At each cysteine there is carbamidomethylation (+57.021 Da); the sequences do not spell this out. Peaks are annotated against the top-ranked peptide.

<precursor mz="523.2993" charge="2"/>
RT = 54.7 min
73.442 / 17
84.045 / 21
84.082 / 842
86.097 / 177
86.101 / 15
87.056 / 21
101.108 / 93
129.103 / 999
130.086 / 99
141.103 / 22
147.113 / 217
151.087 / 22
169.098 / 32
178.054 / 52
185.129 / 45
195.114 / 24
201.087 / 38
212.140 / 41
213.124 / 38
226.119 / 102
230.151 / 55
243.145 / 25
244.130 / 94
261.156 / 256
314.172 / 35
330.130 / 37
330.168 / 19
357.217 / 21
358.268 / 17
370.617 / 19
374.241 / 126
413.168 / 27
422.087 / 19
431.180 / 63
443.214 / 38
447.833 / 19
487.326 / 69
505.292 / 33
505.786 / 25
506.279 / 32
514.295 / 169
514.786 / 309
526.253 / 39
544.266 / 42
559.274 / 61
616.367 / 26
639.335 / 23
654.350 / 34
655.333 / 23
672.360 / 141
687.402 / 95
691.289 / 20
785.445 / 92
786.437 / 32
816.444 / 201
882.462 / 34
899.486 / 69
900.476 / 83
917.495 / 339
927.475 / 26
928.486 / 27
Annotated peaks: 147.113 = y1, 261.156 = y2, 374.241 = y3, 487.326 = y4, 616.367 = y5, 687.402 = y6, 816.444 = y7, 917.495 = y8, 230.151 = b2, 559.274 = b5, 672.360 = b6, 785.445 = b7, 899.486 = b8, 129.103 = y1-18, 130.086 = y1-17, 243.145 = y2-18, 244.130 = y2-17, 357.217 = y3-17, 900.476 = y8-17, 212.140 = b2-18, 213.124 = b2-17, 654.350 = b6-18, 655.333 = b6-17, 882.462 = b8-17, 101.108 = a1, 514.295 = precursor-18^2+, 514.786 = precursor-17^2+, 201.087 = int(EA), 314.172 = int(AEI), 330.130 = int(EAE), 431.180 = int(TEAE), 443.214 = int(EAEI), 84.045 = Imm-E-18, 84.082 = Imm-K-17, 86.097 = Imm-L/I, 87.056 = Imm-N
Match: KTEAEILNK
Conf.: very high, 99%
Other contenders: none
Modifications: none; Molecular formula: C45H80N12O16; Error: +2.4 ppm; Bonds covered: 8 of 8; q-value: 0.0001; From protein: ATP-dependent helicase NAM7 (NAM7, P30771); Species: Saccharomyces cerevisiae

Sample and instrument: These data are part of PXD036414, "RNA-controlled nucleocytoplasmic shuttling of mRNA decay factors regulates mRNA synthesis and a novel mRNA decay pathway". The sample material stems from Saccharomyces cerevisiae. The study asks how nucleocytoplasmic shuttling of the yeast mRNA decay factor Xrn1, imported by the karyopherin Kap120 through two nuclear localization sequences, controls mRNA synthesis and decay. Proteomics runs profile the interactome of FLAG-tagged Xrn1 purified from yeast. Recorded for this sample: treatment: anti-FLAG pull-down (bait Xrn1-FLAG); extract: SDS-PAGE in-gel tryptic digest. Digestion was done with trypsin. The fragmentation method was HCD, and the measurements were made on Q Exactive.